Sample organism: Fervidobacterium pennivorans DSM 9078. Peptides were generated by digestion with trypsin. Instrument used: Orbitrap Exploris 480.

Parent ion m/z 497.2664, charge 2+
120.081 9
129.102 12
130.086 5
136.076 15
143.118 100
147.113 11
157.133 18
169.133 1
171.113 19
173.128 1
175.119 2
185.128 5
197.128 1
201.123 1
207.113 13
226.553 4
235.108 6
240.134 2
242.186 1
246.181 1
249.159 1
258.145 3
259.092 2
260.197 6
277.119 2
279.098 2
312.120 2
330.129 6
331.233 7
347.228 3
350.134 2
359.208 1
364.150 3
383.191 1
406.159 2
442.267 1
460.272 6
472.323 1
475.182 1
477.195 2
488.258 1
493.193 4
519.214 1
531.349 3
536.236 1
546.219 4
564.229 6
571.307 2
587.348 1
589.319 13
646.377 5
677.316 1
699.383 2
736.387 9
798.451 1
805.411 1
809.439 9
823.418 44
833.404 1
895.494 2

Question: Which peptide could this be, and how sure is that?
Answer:
#1 GISFEEALK	confident, 99%

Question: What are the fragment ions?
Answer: {"147.113": "y1", "260.197": "y2", "331.233": "y3", "460.272": "y4", "589.319": "y5", "736.387": "y6", "823.418": "y7", "171.113": "b2", "258.145": "b3", "129.102": "y1-H2O", "130.086": "y1-NH3", "242.186": "y2-H2O", "442.267": "y4-H2O", "571.307": "y5-H2O", "805.411": "y7-H2O", "240.134": "b3-H2O", "143.118": "a2", "488.258": "prec-H2O^2+", "157.133": "int AL-CO", "173.128": "int IS-CO", "185.128": "int AL", "201.123": "int IS", "207.113": "int SF-CO", "235.108": "int SF", "259.092": "int EE", "277.119": "int FE", "312.120": "int EEA-H2O", "330.129": "int EEA", "364.150": "int SFE", "406.159": "int FEE", "477.195": "int FEEA", "493.193": "int SFEE", "120.081": "immonium F"}

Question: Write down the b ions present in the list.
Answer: b2 and b3.

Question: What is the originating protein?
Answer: Urocanate hydratase (hutU, H9UEG2), residues 271 to 279.

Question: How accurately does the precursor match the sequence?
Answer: theoretical_mz=497.2662; error=+0.4 ppm.

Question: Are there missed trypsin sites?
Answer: It has none.